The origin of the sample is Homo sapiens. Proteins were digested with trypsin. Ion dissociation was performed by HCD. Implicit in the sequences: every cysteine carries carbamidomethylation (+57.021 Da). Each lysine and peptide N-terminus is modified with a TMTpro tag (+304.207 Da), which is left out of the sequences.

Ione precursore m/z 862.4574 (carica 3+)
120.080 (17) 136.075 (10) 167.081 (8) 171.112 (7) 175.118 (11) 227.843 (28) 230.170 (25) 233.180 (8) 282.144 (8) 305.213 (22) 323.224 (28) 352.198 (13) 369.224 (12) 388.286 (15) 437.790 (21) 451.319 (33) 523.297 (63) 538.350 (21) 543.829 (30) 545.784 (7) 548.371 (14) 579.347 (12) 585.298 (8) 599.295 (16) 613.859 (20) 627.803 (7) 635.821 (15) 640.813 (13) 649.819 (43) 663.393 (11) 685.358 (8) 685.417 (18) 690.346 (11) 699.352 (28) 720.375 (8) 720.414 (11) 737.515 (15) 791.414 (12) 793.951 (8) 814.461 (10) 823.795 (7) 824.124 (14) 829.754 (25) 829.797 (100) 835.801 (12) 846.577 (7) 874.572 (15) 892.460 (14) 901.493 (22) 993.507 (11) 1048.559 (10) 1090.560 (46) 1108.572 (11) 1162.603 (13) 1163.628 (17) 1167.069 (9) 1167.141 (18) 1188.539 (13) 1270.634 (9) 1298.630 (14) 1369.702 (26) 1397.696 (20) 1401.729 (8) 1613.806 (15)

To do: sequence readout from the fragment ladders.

The neutral mass is 2584.350 Da for the 3+ precursor at m/z 862.4574.

Take water plus a proton (19.018) as the start and read the y series from the C-terminus:
y1 451.319: +432.301 = K(+304.21)
y2 538.350: +87.031 = S
y3 685.417: +147.067 = F
y4 814.461: +129.044 = E
y5 901.493: +87.032 = S
y6 1048.559: +147.066 = F
y7 1162.603: +114.044 = N
MH+ exceeds the last y ion by 1422.75, corresponding to a stretch of undetermined residues

The b-ion series, read from the N-terminus, with a start of 1.007 (one proton):
b1 737.515: +736.508 = K(+304.21) with the terminal +304.21
b2 874.572: +137.057 = H

From b 874.572, y 1162.603 and the neutral mass: 549.19 = a stretch of undetermined residues

Reading, N- to C-terminus: KH[gap 549.19]NFSEFSK (unresolved stretches are given as masses).

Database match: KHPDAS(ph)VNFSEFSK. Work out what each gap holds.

549.19 Da is PDAS(ph)V, whose residues add up to 549.184.
The whole peptide comes to 2584.351 Da, against 2584.350 measured.

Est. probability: 99%
Explained peaks: imm(F) 120.080; tag ion 305.213; b2^2+ 437.790; y1 451.319; y2 538.350; b4^2+ 543.829; b5^2+ 579.347; b6-H3PO4^2+ 613.859; b7-H3PO4^2+ 663.393; y3 685.417; b8-H3PO4^2+ 720.414; b1 737.515; b9-H3PO4^2+ 793.951; y4 814.461; precursor-H3PO4^3+ 829.797; a2 846.577; b2 874.572; y5 901.493; y6 1048.559; y7 1162.603; y10-H3PO4 1401.729; y12-H3PO4 1613.806